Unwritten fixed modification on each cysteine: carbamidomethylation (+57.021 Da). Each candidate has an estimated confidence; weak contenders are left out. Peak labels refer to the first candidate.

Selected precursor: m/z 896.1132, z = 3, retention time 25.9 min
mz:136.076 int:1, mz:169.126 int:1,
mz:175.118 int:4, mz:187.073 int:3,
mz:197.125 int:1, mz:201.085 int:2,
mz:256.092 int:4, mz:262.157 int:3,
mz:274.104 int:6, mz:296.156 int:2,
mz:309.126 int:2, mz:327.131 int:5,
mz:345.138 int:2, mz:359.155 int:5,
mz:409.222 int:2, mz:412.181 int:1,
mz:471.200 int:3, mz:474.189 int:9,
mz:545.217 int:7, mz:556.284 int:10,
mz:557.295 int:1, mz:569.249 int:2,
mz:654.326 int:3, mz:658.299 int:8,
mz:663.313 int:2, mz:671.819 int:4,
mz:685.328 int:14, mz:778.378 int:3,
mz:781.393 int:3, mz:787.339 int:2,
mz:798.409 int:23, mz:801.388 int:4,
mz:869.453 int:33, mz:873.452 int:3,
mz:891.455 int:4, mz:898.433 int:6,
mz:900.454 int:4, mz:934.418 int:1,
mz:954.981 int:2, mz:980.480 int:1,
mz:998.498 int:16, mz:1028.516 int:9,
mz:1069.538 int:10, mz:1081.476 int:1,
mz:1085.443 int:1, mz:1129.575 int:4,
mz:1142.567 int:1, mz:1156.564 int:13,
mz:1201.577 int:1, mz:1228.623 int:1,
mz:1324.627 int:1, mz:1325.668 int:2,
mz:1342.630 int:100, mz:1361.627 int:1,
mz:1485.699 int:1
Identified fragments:
imm. Y: 136.076
y1: 175.118
internal-PVNC: 471.200
y10-H2O^2+: 556.284
y5: 654.326
b7: 778.378
y6: 801.388
b8-H2O: 873.452
b8: 891.455
y16^2+: 898.433
y7: 900.454
y17^2+: 954.981
y9: 1028.516
y19^2+: 1069.538
y10: 1129.575
y20-NH3^2+: 1142.567
y11: 1228.623
y12: 1325.668
b12: 1361.627
y13: 1485.699
Hits:
1. LGTNYTQIPVNCPVTGAVFNPHMR (99%)
Mods: only the fixed ones | Elemental formula: C118H184N34O34S2 | Precursor mass error: +0.8 ppm | Intensity explained: 21% | Bond coverage: 12 of 23 | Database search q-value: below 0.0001

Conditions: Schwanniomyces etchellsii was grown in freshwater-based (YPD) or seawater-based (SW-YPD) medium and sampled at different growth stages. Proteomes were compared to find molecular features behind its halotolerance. Sample conditions: organism: Schwanniomyces etchellsii; strain: CECT 11406; material: yeast cells. Proteins were digested with trypsin. Instrument: TripleTOF 6600+.